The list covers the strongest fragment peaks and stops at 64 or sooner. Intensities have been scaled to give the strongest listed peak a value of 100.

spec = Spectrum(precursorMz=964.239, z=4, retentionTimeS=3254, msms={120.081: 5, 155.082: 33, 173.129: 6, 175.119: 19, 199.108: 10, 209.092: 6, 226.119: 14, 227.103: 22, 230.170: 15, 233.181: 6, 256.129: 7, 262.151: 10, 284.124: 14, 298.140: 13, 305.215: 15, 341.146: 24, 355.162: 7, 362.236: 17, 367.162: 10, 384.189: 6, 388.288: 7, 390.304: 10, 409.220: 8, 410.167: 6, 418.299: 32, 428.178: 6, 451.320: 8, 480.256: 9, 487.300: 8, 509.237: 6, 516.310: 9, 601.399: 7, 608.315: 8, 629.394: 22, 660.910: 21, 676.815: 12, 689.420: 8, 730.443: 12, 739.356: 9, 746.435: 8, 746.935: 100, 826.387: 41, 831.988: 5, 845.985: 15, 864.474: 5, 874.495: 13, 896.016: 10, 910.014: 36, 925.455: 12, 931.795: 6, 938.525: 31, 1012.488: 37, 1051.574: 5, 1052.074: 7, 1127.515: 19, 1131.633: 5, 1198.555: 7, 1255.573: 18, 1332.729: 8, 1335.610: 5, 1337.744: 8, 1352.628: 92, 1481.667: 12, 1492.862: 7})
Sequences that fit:
1) (tmtpro)-GPGITGTK(tmtpro)GDPTGAGPEASLEPGADSVSMQAFSR 0.99
PTMs: a TMTpro tag on the N-terminus and a TMTpro tag on K8 | Chemical formula: C152[13C]14H267N41[15N]4O57S | Bond coverage: 26 of 33 | Protein match: RNA-binding protein 10 (RBM10, P98175) | Protein positions: 465-498 | Species: Homo sapiens | Measured neutral mass: 3852.927 Da
Annotation: 120.081 is immonium F, 155.082 is internal PG, 175.119 is y1, 199.108 is internal PT, 209.092 is internal PE-H2O, 226.119 is internal AGP, 227.103 is internal PE, 256.129 is internal PTG, 262.151 is y2, 284.124 is internal GPE, 298.140 is internal PEA, 305.215 is tag ion, 341.146 is internal PGAD, 355.162 is internal AGPE, 362.236 is b1, 384.189 is internal PTGAG, 409.220 is y3, 428.178 is internal PGADS, 480.256 is y4, 516.310 is b3, 601.399 is a4, 608.315 is y5, 629.394 is b4, 660.910 is b8²⁺, 676.815 is y13²⁺, 689.420 is b9²⁺, 730.443 is b5, 739.356 is y6, 746.935 is b10²⁺, 826.387 is y7, 845.985 is b12²⁺, 874.495 is b13²⁺, 910.014 is b14²⁺, 925.455 is y8, 938.525 is b15²⁺, 1012.488 is y9, 1051.574 is b17²⁺, 1052.074 is b17²⁺ M+1, 1127.515 is y10, 1198.555 is y11, 1255.573 is y12, 1335.610 is y13-NH3, 1352.628 is y13, 1481.667 is y14, 1492.862 is b10

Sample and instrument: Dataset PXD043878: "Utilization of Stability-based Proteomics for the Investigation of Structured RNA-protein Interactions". The sample was sourced from Homo sapiens. Sample conditions: strain: LNCaP; material: nuclear lysate. Digestion of the proteins employed trypsin. Data were collected with HCD fragmentation on Orbitrap Exploris 480.